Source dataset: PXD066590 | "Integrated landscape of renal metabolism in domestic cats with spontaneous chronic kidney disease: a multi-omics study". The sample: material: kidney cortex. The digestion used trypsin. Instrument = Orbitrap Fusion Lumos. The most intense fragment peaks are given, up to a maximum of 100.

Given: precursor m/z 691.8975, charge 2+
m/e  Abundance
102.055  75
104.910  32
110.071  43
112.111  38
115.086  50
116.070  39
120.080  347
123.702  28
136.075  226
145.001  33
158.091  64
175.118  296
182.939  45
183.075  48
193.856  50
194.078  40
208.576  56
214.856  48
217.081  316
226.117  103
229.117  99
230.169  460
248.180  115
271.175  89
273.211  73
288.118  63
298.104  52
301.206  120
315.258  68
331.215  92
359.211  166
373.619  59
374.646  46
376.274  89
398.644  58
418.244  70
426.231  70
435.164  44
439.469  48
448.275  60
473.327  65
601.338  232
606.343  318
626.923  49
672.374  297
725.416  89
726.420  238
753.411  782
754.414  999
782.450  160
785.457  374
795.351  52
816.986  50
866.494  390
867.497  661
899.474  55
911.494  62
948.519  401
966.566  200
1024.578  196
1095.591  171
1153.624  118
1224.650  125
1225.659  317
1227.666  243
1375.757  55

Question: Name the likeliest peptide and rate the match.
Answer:
1) [TMT6plex]-ELEALYFLR | 99%

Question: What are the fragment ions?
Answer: 102.055 -> Imm-E | 120.080 -> Imm-F | 136.075 -> Imm-Y | 158.091 -> y1-NH3 | 175.118 -> y1 | 230.169 -> cleaved tag | 271.175 -> y2-NH3 | 331.215 -> a1 | 359.211 -> b1 | 418.244 -> y3-NH3 | 601.338 -> b3 | 672.374 -> b4 | 782.450 -> y6 | 785.457 -> b5 | 911.494 -> y7 | 948.519 -> b6 | 1024.578 -> y8 | 1095.591 -> b7